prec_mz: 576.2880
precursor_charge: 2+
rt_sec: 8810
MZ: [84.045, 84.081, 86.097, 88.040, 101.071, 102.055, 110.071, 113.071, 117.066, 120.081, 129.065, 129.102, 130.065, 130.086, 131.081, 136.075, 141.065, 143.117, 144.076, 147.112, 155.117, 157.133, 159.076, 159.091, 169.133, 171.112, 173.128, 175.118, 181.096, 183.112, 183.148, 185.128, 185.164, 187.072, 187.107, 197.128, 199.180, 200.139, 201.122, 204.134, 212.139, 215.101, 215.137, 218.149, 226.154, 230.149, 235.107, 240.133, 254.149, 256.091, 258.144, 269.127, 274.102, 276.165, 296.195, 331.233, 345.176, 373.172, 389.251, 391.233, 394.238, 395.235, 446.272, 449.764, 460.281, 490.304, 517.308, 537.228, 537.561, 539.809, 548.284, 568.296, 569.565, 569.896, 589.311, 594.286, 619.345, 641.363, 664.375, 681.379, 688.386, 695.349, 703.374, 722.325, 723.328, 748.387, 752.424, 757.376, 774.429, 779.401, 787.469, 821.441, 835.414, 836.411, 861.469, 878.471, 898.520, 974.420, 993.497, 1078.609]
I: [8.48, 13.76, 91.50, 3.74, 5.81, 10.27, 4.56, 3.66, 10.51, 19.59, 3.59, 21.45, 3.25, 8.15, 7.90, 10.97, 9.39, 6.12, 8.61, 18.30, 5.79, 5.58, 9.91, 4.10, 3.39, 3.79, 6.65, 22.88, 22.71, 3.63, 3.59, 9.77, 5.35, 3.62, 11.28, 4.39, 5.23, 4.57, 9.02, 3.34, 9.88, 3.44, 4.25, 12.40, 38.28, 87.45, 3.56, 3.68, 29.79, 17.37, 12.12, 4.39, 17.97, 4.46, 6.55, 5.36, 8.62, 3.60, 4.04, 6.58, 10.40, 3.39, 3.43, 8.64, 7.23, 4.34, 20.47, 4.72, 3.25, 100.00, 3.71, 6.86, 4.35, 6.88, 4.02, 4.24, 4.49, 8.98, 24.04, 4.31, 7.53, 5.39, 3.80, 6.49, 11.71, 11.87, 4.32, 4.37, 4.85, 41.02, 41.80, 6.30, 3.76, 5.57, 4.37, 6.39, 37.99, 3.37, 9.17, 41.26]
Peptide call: GTDVDFGALTR
Confidence: 99%
Mods: none; Formula: C49H78N14O18; Backbone bonds with an ion: 9 of 10; Measured neutral mass: 1150.561 Da
Fragment annotation:
Imm-L/I	86.097
Imm-D	88.040
Imm-F	120.081
a2	131.081
b2-H2O	141.065
b2	159.076
y1	175.118
b3-H2O	256.091
b3	274.102
y2	276.165
a4	345.176
b4	373.172
y3	389.251
y4	460.281
y5	517.308
y6	664.375
y7	779.401
y8	878.471
y9	993.497

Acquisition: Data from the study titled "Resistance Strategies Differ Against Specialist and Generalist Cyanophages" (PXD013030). Experimental condition: organism: Synechococcus; treatment: cyanophage infection. The protein sample was treated with trypsin for digestion. The instrument was Q Exactive, and the fragmentation method was HCD.